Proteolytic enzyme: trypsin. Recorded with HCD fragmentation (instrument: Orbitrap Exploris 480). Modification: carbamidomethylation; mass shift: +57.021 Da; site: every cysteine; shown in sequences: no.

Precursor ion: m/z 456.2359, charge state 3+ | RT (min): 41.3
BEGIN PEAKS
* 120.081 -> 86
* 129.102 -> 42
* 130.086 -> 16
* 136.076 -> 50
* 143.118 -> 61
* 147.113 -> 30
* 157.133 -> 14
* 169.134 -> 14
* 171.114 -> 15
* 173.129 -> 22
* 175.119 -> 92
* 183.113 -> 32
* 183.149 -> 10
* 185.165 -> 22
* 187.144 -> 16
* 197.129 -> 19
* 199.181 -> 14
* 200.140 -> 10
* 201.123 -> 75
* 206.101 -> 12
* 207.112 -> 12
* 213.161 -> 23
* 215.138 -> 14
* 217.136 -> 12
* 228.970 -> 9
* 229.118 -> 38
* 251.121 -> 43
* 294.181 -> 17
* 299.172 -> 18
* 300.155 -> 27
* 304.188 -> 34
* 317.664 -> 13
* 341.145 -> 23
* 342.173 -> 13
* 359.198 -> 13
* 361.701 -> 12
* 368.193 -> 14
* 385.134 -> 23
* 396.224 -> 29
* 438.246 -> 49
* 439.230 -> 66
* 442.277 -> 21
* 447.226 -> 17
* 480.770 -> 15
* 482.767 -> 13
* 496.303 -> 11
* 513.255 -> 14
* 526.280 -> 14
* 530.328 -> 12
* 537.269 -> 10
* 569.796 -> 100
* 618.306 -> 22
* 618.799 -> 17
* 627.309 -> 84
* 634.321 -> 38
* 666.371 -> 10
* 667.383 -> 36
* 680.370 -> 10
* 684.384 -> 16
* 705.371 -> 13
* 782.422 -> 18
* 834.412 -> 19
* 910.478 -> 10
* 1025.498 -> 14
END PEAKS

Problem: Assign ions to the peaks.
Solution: 175.119 y(1) +R | 530.328 y(4) +ELL | 667.383 y(5) +H | 782.422 y(6) +D | 910.478 y(7) +Q | 1025.498 y(8) +D | 513.255 y(8) 2+ | 569.796 y(9) 2+ +L | 627.309 y(10) 2+ +D | 229.118 b(2) +ID | 447.226 y(7)-NH3 2+ | 618.306 y(10)-H2O 2+ | 618.799 y(10)-NH3 2+ | 201.123 a(2)

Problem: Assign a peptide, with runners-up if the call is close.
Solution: IDLDQDHELLR [0.99]

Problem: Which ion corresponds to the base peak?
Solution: The ion observed at m/z 569.796 is y(9) 2+. It represents the last 9 residues (LDQDHELLR), charge 2+.

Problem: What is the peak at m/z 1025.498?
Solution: Assignment for m/z 1025.498: y(8), i.e. the last 8 residues (DQDHELLR), charge 1+.